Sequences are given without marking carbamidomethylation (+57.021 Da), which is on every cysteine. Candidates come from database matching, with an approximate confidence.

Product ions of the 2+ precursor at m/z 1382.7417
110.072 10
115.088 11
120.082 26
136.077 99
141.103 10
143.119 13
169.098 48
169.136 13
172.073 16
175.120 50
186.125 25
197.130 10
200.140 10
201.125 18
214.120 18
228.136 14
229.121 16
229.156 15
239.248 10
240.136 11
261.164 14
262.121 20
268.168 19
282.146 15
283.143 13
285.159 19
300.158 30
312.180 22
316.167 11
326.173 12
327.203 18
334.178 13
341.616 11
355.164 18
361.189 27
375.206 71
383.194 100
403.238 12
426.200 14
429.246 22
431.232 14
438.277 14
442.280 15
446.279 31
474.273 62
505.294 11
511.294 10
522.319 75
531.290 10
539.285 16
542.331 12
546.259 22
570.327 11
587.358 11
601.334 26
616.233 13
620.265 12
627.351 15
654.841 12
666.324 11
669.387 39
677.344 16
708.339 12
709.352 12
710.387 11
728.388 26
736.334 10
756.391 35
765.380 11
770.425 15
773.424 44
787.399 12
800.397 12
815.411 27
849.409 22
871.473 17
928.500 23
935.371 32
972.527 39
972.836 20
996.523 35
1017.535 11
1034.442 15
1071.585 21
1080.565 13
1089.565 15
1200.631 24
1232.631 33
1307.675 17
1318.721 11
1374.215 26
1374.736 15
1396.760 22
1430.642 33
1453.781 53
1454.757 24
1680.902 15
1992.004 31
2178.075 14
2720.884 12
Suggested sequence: IFNVLGEPVDNLGPVEVTTTFPIHR
Confidence: 99%
Mods: none
Molecular formula: C127H198N32O37
Backbone bonds with an ion: 17 of 24
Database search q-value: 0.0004
Source protein: ATP synthase subunit beta, chloroplastic (atpB, P06284)
Residues: 108-132
Organism: Marchantia polymorpha
Measured neutral mass: 2763.469 Da
Order not shown by the fragments: I1-F2, G6-E7, P8-D10, N11-L12, P14-V15, P22-I23
Labelled peaks: 110.072 immonium H, 120.082 immonium F, 175.120 y1, 261.164 b2, 268.168 int LGP, 282.146 int LGE-H2O, 300.158 int LGE, 312.180 y2, 326.173 int EPV, 327.203 int NVL, 361.189 int FNV, 375.206 b3, 383.194 int GEPV, 426.200 int PVDN, 446.279 a4, 474.273 b4, 505.294 y4-NH3, 522.319 y4, 539.285 int PVDNL, 570.327 b5-NH3, 587.358 b5, 627.351 b6-NH3, 669.387 y5, 756.391 b7-NH3, 770.425 y6, 773.424 b7, 871.473 y7, 972.527 y8, 996.523 y18++, 1071.585 y9, 1080.565 y20-H2O++, 1089.565 y20++, 1200.631 y10, 1374.215 precursor-NH3++, 1396.760 y12, 1453.781 y13, 1680.902 y15

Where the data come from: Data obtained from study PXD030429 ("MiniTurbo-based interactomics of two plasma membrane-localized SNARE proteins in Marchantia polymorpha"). The origin of the sample is Marchantia polymorpha. The study sets up miniTurbo-based proximity biotin labelling in the liverwort Marchantia polymorpha, using the plasma membrane SNARE proteins MpSYP12A and MpSYP13B as baits. Streptavidin pulldowns are compared with a Myc co-immunoprecipitation approach to identify candidate interactors of each SNARE. The digest was prepared with trypsin. The fragmentation method was HCD, and the measurements were made on Q Exactive.